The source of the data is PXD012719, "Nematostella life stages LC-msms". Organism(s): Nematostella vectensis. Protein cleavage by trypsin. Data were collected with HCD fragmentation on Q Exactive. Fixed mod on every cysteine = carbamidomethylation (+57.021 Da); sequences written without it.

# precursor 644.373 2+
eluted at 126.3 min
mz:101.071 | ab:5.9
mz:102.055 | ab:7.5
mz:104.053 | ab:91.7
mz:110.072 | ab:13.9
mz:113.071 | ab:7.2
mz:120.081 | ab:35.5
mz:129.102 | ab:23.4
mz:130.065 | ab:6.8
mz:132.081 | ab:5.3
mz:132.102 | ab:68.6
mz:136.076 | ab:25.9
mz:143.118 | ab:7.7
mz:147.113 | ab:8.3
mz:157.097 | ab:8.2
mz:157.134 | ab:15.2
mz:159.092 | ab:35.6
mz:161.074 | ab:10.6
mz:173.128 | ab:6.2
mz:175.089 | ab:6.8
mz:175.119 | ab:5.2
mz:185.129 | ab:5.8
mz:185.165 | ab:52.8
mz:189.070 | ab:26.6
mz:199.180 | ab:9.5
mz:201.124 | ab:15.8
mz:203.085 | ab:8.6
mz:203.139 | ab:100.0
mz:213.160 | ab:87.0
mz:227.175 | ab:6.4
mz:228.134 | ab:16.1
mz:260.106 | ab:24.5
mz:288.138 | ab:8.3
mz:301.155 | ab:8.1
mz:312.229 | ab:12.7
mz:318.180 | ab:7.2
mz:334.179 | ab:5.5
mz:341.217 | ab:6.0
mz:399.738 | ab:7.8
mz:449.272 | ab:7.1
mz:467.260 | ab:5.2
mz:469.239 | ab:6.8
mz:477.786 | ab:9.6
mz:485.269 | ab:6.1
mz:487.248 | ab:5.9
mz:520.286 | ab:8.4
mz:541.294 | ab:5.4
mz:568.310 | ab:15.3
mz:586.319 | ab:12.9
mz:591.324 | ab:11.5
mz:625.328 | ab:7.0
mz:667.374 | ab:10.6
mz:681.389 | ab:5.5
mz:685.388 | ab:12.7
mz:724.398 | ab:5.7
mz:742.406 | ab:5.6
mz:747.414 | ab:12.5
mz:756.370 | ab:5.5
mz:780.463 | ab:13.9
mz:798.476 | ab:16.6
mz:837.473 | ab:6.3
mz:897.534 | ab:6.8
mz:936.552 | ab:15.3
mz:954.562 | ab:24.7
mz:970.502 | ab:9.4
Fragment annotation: 132.102 y1, 203.139 y2, 334.179 y3, 213.160 b2, 312.229 b3, 685.388 b8, 798.476 b9, 897.534 b10, 954.562 b11, 185.129 y2-H2O, 667.374 b8-H2O, 780.463 b9-H2O, 936.552 b11-H2O, 185.165 a2, 129.102 int(VG-CO), 157.097 int(VG), 161.074 int(GM-CO), 173.128 int(VT-CO), 175.089 int(MA-CO), 189.070 int(GM), 201.124 int(VT), 203.085 int(MA), 260.106 int(GMA), 288.138 int(VGM), 104.053 M immonium
Best match: VLVTGGTGLVGMAL - 0.99
Molecular formula: C57H102N14O17S
Monoisotopic mass: 1286.7268 Da
Intensity explained: 63%
Cleavages seen: 8 of 13
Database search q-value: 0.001
Protein match: GDP-L-fucose synthase (NEMVEDRAFT_v1g124032, A7SMS4)
Cleavage: one end was not made by the enzyme
Order not shown by the fragments: V1-L2, T4-G8